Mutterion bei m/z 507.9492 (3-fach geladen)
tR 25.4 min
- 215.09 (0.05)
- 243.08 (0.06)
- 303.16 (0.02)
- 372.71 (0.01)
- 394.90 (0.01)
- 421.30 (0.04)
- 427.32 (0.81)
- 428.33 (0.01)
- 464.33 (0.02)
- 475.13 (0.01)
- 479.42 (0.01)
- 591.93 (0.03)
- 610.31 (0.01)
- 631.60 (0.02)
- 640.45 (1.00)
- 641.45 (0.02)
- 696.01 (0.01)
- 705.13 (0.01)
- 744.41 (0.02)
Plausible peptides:
1. IEPPKNVPSQEKR (firm)
Theoretical neutral mass: 1520.8311 Da | Matched intensity: 93% | Cleavages seen: 3 of 12 | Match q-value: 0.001 | Order taken from the database: I1-E2, P4-V7, P8-R13
Ion assignments:
744.41 → y6
591.93 → y10^2+
640.45 → y11^2+
427.32 → y11^3+
243.08 → b2
631.60 → y11-H2O^2+
421.30 → y11-H2O^3+
215.09 → a2

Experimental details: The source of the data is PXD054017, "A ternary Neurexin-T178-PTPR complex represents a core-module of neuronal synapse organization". Organisms in this study: Mus musculus and Rattus norvegicus. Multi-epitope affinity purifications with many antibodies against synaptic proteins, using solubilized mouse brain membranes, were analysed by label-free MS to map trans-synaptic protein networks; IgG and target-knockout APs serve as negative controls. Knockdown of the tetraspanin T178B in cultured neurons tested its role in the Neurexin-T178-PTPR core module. Sample details: material: brain membrane fraction; treatment: affinity purification with anti-TAFA2; method: Orbitrap Elite, CID top10. enzyme=trypsin. Frag. method: CID. Fragment m/z values are accurate only to about 0.5.